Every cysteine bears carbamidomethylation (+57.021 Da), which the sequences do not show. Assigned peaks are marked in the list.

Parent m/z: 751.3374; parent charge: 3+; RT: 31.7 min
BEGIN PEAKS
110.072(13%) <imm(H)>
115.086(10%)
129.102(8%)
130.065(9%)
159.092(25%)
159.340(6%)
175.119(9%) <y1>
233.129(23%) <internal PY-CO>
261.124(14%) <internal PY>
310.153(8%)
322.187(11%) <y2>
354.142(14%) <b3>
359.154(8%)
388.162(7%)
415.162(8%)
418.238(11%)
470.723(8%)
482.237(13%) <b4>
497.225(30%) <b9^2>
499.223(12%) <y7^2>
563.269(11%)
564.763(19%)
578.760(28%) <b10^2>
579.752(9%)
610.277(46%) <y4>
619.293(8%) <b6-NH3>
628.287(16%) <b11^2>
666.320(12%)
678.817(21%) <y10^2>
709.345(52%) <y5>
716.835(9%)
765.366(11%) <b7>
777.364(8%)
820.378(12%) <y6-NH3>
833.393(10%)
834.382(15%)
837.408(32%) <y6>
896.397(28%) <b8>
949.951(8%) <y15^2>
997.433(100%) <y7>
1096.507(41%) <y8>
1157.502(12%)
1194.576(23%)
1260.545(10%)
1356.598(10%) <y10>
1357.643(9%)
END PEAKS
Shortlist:
1. DTHKPGEMPYVCQVCQFR - confident, 99%
PTMs: only the fixed ones
Elemental formula: C96H146N28O29S3
Matched intensity: 68%
Bonds covered: 12 of 17
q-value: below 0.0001
Neutral mass: 2250.990 Da
Stretches of unproven order: D1-H3, P5-E7, C15-Q16

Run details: Organism of origin: Homo sapiens. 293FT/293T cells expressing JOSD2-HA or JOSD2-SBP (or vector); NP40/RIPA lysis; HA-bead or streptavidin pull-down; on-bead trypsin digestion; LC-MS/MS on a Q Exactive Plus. Sample details: material: cell lysate affinity pull-down. For digestion, trypsin was used. Instrument used: Q Exactive Plus. Fragmentation used: HCD.